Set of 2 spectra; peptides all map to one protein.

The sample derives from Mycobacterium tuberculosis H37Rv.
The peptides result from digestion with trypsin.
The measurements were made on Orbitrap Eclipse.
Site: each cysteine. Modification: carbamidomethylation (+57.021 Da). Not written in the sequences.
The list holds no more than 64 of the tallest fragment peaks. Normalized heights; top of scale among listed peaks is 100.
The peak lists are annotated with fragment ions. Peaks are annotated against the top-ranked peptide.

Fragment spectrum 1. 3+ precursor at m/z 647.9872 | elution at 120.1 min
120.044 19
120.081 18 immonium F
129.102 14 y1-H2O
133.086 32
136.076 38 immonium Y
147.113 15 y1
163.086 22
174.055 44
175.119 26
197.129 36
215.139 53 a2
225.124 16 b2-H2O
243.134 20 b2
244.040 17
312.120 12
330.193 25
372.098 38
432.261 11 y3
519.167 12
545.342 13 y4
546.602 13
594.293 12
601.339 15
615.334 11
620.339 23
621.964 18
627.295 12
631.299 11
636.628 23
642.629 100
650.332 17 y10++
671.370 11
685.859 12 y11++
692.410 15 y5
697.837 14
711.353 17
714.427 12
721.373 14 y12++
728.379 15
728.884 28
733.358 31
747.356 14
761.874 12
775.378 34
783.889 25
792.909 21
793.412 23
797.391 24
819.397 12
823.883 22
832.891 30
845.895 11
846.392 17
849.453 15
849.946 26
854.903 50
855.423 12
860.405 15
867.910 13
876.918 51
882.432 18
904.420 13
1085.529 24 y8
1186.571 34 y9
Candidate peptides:
* ELEEAALTDDYFIERK (prob. 0.99)

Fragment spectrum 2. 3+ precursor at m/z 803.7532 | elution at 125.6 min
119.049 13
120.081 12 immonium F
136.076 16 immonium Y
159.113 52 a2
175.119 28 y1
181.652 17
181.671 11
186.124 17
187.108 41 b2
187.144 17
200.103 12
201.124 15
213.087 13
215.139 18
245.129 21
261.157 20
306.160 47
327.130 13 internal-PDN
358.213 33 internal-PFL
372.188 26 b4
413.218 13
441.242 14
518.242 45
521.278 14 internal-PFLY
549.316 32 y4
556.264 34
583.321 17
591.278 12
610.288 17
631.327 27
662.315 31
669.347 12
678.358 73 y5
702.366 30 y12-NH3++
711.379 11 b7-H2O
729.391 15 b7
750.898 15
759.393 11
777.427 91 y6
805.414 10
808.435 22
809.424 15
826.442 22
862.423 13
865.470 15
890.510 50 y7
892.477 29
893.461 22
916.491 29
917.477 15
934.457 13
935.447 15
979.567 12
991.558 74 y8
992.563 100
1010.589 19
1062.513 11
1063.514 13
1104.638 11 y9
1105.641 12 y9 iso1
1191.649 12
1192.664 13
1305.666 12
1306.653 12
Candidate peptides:
* SVGQPFLYPDNSLTLVENFLR (prob. 0.99)

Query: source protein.
Citrate synthase 1 (gltA2, P9WPD5).

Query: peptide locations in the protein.
SVGQPFLYPDNSLTLVENFLR (182-202), ELEEAALTDDYFIERK (345-360).

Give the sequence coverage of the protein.
37 of 431 residues covered (9%).